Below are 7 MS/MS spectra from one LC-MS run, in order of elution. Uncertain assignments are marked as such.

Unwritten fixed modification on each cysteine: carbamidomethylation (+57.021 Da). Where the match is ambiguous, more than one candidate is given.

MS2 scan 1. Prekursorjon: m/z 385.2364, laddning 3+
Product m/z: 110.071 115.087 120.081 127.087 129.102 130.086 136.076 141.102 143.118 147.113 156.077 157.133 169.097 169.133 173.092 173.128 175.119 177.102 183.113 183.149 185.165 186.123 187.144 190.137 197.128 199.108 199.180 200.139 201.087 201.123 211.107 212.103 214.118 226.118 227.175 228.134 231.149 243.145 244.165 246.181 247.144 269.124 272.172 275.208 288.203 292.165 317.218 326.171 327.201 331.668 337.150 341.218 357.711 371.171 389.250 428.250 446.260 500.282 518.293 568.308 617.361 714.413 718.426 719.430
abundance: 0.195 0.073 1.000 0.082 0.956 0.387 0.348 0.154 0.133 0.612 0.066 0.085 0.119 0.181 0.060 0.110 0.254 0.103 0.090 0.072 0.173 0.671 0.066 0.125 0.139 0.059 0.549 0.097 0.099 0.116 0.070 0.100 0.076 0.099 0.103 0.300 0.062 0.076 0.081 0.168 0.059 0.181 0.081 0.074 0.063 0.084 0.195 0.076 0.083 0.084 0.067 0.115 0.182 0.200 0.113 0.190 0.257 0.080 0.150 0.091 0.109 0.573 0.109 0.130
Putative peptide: LINVPVENKK, probability 0.99
Theoretical neutral mass: 1152.6867 Da | Bond coverage: 8 of 9 | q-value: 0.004
Ion assignments: y(1) 147.113 | y(2) 275.208 | y(3) 389.250 | y(4) 518.293 | y(5) 617.361 | y(6) 714.413 | y(6) 2+ 357.711 | b(2) 227.175 | b(3) 341.218 | y(1)-H2O 129.102 | y(1)-NH3 130.086 | y(4)-H2O 500.282 | a(2) 199.180 | int(PVE) 326.171 | int(INV) 327.201 | int(PVENK) 568.308

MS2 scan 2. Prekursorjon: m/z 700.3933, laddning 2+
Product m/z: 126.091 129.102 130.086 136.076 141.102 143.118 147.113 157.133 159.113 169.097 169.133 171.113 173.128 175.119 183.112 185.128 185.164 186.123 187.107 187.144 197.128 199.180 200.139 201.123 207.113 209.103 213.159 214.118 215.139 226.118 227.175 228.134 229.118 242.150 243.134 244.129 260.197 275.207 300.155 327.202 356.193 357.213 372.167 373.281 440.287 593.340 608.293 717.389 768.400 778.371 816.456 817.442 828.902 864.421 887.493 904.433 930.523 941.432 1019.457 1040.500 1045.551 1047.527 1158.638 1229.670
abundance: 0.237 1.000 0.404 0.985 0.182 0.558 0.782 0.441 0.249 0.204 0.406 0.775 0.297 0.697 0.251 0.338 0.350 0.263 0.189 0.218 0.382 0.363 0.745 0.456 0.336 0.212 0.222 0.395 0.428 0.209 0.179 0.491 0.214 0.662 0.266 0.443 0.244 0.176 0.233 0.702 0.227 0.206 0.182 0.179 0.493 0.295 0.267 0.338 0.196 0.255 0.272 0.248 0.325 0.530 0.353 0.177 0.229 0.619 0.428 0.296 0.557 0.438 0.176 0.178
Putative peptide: VAALDLNEEAVKK, probability 0.99
Theoretical neutral mass: 1398.7718 Da | Bond coverage: 7 of 12 | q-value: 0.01
Ion assignments: y(1) 147.113 | y(2) 275.207 | y(7) 817.442 | y(8) 930.523 | y(9) 1045.551 | y(10) 1158.638 | y(11) 1229.670 | b(2) 171.113 | b(3) 242.150 | y(1)-H2O 129.102 | y(1)-NH3 130.086 | a(2) 143.118 | int(ALD) 300.155

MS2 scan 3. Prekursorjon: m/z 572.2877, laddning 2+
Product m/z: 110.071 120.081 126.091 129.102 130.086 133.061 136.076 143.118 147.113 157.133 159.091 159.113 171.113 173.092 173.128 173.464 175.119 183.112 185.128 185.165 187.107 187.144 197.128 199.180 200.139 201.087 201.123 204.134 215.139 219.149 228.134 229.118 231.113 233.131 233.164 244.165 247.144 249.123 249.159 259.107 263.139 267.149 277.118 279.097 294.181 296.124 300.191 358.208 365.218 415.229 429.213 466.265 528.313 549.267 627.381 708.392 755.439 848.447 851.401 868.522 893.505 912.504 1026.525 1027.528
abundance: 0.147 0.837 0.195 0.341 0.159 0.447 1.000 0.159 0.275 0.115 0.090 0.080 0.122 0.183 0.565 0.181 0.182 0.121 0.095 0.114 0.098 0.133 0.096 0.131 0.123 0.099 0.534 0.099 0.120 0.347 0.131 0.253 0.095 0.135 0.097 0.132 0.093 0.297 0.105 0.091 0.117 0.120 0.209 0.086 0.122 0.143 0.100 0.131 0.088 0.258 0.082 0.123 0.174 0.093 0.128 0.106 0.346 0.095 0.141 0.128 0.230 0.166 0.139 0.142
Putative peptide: unknown

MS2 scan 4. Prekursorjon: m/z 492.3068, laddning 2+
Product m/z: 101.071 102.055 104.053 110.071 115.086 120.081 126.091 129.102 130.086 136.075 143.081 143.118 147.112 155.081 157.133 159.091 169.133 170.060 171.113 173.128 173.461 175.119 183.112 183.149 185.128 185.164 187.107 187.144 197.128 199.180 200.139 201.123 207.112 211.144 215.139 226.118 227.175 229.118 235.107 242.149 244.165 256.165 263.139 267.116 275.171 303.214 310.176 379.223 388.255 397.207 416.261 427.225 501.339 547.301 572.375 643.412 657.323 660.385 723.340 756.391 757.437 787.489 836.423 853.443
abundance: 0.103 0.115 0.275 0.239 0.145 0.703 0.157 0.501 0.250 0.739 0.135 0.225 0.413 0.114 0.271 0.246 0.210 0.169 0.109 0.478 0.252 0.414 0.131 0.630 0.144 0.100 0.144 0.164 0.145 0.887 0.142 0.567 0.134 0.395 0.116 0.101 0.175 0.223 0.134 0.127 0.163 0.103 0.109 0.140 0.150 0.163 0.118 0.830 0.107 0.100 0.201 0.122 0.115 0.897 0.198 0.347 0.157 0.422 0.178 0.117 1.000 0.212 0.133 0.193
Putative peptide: LIPLMIQR, probability 0.85
Theoretical neutral mass: 982.5998 Da | Bond coverage: 5 of 7 | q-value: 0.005
Ion assignments: y(1) 175.119 | y(3) 416.261 | y(4) 547.301 | y(5) 660.385 | y(6) 757.437 | y(6) 2+ 379.223 | b(2) 227.175 | a(2) 199.180 | Imm-Q 101.071 | Imm-M 104.053

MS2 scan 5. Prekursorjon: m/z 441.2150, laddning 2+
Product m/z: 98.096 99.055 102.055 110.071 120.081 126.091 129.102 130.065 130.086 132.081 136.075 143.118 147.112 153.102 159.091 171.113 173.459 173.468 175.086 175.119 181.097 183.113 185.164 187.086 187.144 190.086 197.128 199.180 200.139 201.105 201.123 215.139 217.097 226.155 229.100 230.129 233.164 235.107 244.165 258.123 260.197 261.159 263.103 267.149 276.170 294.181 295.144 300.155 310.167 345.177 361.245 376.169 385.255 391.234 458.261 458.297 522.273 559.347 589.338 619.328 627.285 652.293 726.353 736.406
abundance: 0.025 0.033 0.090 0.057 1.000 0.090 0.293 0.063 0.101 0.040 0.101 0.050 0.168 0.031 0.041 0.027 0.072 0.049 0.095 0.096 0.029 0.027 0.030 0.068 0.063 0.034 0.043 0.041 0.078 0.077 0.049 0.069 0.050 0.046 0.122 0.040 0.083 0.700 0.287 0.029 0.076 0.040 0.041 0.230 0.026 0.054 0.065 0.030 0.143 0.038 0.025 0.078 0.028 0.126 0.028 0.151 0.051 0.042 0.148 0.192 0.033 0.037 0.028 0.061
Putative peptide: DFPMFPK, probability 0.80
Ion assignments: y(1) 147.112 | y(2) 244.165 | y(3) 391.234 | y(4) 522.273 | y(5) 619.328 | y(5) 2+ 310.167 | b(2) 263.103 | y(1)-H2O 129.102 | y(1)-NH3 130.086 | y(2)-H2O 226.155 | a(2) 235.107 | int(PM-CO) 201.105 | int(PM) 229.100 | int(FPM) 376.169 | Imm-F 120.081

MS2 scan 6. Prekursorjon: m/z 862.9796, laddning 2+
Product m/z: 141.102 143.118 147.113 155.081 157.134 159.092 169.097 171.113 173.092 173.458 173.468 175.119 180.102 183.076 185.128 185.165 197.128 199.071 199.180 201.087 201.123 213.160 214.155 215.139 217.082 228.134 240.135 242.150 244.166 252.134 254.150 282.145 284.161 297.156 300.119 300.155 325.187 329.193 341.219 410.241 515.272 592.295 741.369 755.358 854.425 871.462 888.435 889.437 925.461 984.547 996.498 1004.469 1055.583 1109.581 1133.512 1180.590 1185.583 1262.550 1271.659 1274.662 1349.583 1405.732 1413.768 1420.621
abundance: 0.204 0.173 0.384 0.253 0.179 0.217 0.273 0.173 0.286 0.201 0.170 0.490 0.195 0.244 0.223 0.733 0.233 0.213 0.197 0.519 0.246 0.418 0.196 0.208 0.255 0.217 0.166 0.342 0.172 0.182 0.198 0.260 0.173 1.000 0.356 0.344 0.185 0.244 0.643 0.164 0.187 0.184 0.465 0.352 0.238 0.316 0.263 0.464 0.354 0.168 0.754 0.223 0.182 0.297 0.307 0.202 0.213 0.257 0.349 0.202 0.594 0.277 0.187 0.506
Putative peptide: VIQITDAIAQHLSSTK, probability 0.80
Ion assignments: y(1) 147.113 | y(8) 871.462 | y(9) 984.547 | y(10) 1055.583 | y(12) 1271.659 | b(2) 213.160 | b(3) 341.219 | a(2) 185.165

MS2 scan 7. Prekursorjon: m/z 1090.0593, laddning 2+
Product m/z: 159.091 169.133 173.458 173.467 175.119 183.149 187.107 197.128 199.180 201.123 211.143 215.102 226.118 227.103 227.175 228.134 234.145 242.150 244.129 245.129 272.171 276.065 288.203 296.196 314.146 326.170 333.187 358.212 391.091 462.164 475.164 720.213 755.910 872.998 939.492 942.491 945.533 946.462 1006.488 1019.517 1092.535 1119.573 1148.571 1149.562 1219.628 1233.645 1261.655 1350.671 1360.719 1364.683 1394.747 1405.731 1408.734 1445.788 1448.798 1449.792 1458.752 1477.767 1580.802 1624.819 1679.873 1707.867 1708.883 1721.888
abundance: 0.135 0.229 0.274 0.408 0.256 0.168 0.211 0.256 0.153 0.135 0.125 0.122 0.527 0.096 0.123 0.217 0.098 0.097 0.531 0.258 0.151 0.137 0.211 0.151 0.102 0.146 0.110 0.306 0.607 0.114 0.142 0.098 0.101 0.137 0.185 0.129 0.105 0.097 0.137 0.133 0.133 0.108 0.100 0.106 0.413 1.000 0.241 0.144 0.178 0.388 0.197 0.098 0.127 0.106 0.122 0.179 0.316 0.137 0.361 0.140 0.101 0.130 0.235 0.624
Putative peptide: DVDKPFLMPIEDVFSITGR, probability 0.90
Theoretical neutral mass: 2178.1031 Da | Bond coverage: 7 of 18 | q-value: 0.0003
Ion assignments: y(1) 175.119 | y(3) 333.187 | y(11) 1233.645 | y(12) 1364.683 | y(13) 1477.767 | y(15) 1721.888 | b(2) 215.102 | b(8) 946.462 | y(9)-NH3 1006.488 | y(10)-NH3 1119.573 | a(2) 187.107 | int(PFL) 358.212

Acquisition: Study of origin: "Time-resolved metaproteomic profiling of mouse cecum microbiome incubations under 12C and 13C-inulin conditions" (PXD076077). The proteins underwent trypsin digestion. Fragment spectra were generated by HCD and measured on Orbitrap Fusion.